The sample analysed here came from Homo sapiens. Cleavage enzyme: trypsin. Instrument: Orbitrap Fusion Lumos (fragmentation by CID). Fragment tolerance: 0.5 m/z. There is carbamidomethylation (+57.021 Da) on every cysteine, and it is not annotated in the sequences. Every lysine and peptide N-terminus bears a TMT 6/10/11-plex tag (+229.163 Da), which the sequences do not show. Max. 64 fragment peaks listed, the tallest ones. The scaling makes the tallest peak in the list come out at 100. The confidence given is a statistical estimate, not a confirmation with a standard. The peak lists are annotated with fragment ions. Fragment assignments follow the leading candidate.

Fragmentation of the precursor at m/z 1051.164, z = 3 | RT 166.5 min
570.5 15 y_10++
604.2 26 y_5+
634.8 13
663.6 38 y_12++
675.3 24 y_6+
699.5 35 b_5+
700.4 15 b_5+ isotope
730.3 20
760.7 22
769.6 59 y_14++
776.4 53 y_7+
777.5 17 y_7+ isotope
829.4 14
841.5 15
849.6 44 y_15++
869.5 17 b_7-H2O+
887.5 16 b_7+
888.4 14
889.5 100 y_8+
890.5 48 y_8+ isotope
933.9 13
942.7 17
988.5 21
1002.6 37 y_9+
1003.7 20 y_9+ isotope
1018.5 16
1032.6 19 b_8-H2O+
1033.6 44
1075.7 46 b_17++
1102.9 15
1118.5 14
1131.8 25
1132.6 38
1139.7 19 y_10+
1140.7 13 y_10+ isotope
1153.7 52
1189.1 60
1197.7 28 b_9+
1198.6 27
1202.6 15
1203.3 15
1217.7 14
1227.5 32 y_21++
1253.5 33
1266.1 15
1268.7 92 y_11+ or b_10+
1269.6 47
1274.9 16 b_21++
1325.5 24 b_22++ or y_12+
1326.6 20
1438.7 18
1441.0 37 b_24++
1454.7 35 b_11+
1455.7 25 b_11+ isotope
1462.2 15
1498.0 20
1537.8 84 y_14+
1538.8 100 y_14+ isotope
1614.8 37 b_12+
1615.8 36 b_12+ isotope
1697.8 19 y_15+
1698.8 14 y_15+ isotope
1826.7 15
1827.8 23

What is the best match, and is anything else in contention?
PVASDSTYFAWCPDGEHILTATCAPR [99%]